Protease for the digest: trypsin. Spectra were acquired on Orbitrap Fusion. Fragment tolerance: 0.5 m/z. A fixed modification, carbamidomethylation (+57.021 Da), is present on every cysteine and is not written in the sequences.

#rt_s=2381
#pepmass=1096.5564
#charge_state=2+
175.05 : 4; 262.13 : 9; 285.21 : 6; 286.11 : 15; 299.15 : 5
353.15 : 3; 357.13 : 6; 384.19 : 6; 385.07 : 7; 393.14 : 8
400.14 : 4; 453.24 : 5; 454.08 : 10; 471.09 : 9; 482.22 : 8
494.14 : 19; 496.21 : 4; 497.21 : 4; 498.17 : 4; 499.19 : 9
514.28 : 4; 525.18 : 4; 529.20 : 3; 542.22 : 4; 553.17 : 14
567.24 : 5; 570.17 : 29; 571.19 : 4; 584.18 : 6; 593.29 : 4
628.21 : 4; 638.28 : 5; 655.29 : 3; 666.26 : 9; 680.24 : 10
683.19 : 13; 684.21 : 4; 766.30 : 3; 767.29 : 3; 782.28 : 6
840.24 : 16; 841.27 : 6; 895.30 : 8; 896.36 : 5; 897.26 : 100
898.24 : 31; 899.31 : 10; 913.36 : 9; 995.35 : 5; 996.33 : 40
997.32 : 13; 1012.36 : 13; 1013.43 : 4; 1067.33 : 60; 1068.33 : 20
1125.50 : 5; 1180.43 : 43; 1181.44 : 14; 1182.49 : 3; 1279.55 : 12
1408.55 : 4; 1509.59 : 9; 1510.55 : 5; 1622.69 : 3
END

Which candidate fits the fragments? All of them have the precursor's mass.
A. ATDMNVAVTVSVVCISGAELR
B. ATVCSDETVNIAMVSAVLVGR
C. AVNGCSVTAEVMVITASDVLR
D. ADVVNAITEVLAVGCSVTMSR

D
b and y ions with a match: 1 for A, 1 for B, 3 for C and 23 for D.

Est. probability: 0.99
Assigned peaks:
- 175.05: y1
- 262.13: y2
- 286.11: b3
- 357.13: a4
- 385.07: b4
- 393.14: y3
- 471.09: a5
- 482.22: b5-NH3
- 494.14: y4
- 499.19: b5
- 525.18: y10-H2O²⁺
- 542.22: a6
- 553.17: b6-NH3
- 570.17: b6
- 571.19: b6 13C
- 593.29: y5
- 655.29: a7
- 666.26: b7-NH3
- 680.24: y6
- 683.19: b7
- 684.21: b7 13C
- 766.30: b8-H2O
- 840.24: y7
- 841.27: y7 13C
- 895.30: b9-H2O
- 897.26: y8
- 898.24: y8 13C
- 913.36: b9
- 995.35: b10-NH3
- 996.33: y9
- 997.32: y9 13C
- 1012.36: b10
- 1013.43: b10 13C
- 1067.33: y10
- 1068.33: y10 13C
- 1125.50: b11
- 1180.43: y11
- 1181.44: y11 13C
- 1279.55: y12
- 1408.55: y13
- 1509.59: y14
- 1510.55: y14 13C
- 1622.69: y15